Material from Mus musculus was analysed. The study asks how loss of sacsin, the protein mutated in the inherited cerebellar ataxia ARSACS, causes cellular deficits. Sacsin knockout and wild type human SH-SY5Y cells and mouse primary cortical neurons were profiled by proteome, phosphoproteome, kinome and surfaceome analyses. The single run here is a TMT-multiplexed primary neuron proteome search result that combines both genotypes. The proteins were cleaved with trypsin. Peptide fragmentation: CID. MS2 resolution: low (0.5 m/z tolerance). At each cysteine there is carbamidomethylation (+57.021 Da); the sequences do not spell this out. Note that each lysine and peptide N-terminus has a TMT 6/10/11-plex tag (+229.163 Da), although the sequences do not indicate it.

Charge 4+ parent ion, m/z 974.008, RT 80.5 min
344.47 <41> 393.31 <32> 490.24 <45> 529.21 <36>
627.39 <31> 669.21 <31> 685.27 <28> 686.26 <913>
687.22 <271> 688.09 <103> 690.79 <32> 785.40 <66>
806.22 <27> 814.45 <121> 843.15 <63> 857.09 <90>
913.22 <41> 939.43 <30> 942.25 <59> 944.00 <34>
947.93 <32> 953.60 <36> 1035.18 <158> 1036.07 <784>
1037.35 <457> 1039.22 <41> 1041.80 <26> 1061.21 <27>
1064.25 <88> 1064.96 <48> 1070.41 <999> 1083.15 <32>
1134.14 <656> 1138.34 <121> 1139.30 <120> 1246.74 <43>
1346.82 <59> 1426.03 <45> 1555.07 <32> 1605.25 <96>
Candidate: DALPEYSTFDVNMKPVPQEACQEVPVNK - 0.90
Mods: only the fixed ones
Elemental formula: C164[13C]12H277N38[15N]3O53S2
Calculated monoisotopic mass: 3891.9995 Da
Intensity explained: 30%
Cleavages seen: 8 of 27
Source protein: Large ribosomal subunit protein bL19m (Mrpl19, Q9D338)
Position in protein: 192-219
Species: Mus musculus
Ions assigned:
- 490.24: y(2)
- 686.26: y(4)
- 785.40: y(5)
- 393.31: y(5)++
- 814.45: y(12)++
- 529.21: b(3)
- 857.09: b(13)++
- 1035.18: b(14)++
- 1426.03: b(21)++
- 1555.07: b(23)++
- 687.22: y(4) isotope